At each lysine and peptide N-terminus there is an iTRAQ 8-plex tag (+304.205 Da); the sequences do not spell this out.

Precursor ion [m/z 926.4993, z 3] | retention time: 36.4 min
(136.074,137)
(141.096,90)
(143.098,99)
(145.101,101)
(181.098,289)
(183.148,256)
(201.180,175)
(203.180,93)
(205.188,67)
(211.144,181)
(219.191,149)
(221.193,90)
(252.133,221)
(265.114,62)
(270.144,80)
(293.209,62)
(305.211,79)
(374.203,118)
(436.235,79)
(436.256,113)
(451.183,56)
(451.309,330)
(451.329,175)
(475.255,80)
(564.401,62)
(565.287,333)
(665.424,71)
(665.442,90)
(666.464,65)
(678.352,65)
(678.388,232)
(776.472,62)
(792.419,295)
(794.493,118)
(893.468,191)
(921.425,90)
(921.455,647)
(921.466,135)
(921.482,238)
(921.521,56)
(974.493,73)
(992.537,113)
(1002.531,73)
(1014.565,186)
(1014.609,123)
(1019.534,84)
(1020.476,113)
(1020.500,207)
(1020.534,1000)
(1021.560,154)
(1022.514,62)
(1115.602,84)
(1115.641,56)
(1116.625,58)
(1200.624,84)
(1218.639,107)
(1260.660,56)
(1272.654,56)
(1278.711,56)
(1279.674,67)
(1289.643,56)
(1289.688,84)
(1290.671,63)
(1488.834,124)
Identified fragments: 564.401 = y2; 665.442 = y3; 794.493 = y4; 1014.565 = y6; 1115.641 = y7; 1278.711 = y8; 1488.834 = y10; 436.256 = b1; 565.287 = b2; 678.388 = b3; 792.419 = b4; 921.466 = b5; 1020.534 = b6; 1218.639 = b8; 1289.688 = b9; 776.472 = y4-H2O; 1260.660 = y8-H2O; 1002.531 = b6-H2O; 1200.624 = b8-H2O; 1272.654 = b9-NH3; 893.468 = a5; 992.537 = a6; 252.133 = internal-PTA-H2O; 270.144 = internal-PTA; 451.183 = internal-TGYE; 475.255 = internal-PIYT; 136.074 = imm. Y; 305.211 = intact tag
Best hit: MELNEVPTAPIYTGYETLK [99%]
PTMs: only the fixed ones
Elemental formula: C112[13C]14H201N27[15N]2O38S
Theoretical neutral mass: 2776.4818 Da
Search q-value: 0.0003
Source protein: Monovalent cation/H+ antiporter subunit C (TEU_01980, A0A097QRV3)
Order not fixed by the main ion series: P7-T8, P10-I11, G14-Y15, L18-K19

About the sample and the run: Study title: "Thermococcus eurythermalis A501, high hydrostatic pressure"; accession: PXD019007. In terms of species, the sample is from Thermococcus eurythermalis. Sample conditions: strain: A501; material: cells; medium: Thermococcales rich medium; genome: CP008887-CP008888. For digestion, trypsin was used. Measurements were performed with TripleTOF 5600 as the instrument.